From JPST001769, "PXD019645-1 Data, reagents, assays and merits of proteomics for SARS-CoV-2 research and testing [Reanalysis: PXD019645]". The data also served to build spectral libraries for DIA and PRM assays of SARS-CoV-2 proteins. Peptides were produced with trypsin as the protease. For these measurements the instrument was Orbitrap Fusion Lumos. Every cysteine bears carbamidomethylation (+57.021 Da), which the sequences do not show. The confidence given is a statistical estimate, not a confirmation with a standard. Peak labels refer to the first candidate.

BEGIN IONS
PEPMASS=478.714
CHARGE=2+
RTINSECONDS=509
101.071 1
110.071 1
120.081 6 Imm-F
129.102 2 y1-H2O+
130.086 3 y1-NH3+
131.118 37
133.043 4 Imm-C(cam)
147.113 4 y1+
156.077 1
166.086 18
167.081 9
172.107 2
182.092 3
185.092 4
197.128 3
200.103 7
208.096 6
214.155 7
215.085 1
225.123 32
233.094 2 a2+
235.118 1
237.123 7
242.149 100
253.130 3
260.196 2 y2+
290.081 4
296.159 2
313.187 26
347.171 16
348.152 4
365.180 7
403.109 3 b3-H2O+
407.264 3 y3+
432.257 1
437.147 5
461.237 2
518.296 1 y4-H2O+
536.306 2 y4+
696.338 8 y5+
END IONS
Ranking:
1. EMCEFLK - good
Calculated monoisotopic mass: 955.4143 Da
Bond coverage: 5 of 6
Order not shown by the fragments: E1-M2